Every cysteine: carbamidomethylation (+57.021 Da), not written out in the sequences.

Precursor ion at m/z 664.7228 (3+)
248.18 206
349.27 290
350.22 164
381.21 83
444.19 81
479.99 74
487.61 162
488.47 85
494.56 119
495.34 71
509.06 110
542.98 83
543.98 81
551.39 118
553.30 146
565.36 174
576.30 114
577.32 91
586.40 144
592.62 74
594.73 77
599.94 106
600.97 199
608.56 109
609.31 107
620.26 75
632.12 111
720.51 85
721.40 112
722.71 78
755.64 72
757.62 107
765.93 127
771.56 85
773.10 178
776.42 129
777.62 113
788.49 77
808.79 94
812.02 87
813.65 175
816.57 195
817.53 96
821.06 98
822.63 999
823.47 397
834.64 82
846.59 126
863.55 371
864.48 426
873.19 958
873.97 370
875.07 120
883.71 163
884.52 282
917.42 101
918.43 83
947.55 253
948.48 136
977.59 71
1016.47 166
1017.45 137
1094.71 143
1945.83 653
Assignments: b15++ (822.63), b16++ (873.19), b16-H2O++ or b16-NH3++ (864.48), y8+ (863.55), y3+ (349.27), y2+ (248.18), b14++ (773.10), b15-H2O++ (813.65), b10++ (565.36), b9+ (1016.47), b9+ iso1 (1017.45), y7+ (776.42), y8-NH3+ (846.59), y5+ (576.30), b9++ (509.06), b11-H2O++ (599.94), b8+ (917.42), b7-NH3+ (771.56), b7+ (788.49), y11-NH3++ (594.73), y9-H2O++ (479.99)
Candidate: AK(+4.03)NEILDEVISLSQVTPK(+4.03)
Match confidence: 0.99
PTMs: a SILAC label on K2 and a SILAC label on K18
Formula: C87H142[2H]8N22O30
Calculated mass: 1991.1390 Da
Precursor error: +3.8 ppm
Matched intensity: 45%
Cleavages seen: 9 of 17
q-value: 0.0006
From protein: Dynamin-like GTPase OPA1, mitochondrial (OPA1, O60313)
Neutral mass: 1991.147 Da
Order taken from the database: A1-D7, L12-S13, P17-K18

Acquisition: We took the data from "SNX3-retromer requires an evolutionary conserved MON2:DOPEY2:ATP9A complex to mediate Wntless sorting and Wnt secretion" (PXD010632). Sample origin: Homo sapiens. Experimental condition: strain: RPE-1; material: cell lysate; extract: GFP nanotrap immunoprecipitation; silac channels: GFP (light), GFP-SNX3 (medium), GFP-SNX12 (heavy). The proteins underwent trypsin digestion. Spectra from LTQ Orbitrap Velos, fragmentation method CID. Fragment masses are of low resolution, good to about 0.5 m/z.